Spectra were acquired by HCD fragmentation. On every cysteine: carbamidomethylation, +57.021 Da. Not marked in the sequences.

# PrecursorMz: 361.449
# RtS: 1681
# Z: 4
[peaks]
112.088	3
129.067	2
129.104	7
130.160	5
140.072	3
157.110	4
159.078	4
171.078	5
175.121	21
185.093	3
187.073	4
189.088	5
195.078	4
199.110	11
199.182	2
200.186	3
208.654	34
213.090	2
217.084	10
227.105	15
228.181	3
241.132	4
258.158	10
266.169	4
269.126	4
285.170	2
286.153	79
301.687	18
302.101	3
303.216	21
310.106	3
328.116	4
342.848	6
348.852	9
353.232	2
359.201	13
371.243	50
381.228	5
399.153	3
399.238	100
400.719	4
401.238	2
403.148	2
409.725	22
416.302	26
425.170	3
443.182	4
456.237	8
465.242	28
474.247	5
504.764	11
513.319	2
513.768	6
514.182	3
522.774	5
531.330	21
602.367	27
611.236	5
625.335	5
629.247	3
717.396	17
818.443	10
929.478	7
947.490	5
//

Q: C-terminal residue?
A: R (arginine).

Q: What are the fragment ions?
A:
- immonium R-NH3, 112.088
- y1-H2O, 157.110
- DA-CO internal, 159.078
- y1, 175.121
- DA internal, 187.073
- TD-CO internal, 189.088
- PE-CO internal, 199.110
- y3++, 208.654
- TD internal, 217.084
- PE internal, 227.105
- a2, 258.158
- y4++, 266.169
- b2-NH3, 269.126
- b2, 286.153
- y5++, 301.687
- DAD internal, 302.101
- y2, 303.216
- y9+++, 348.852
- y6++, 359.201
- a3, 371.243
- b3-H2O, 381.228
- b3, 399.238
- y7-H2O++, 400.719
- TDAD internal, 403.148
- y7++, 409.725
- y3, 416.302
- PETD internal, 443.182
- y8-H2O++, 465.242
- y8++, 474.247
- y4-H2O, 513.319
- y9-H2O++, 513.768
- y9++, 522.774
- y4, 531.330
- y5, 602.367
- b5, 625.335
- PETDAD internal, 629.247
- y6, 717.396
- y7, 818.443
- y8-H2O, 929.478
- y8, 947.490

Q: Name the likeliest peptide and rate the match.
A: RELPETDADLKR, high, 99%

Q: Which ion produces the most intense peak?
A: The signal at m/z 399.238 is annotated b3: the first 3 residues (REL), charge 1+.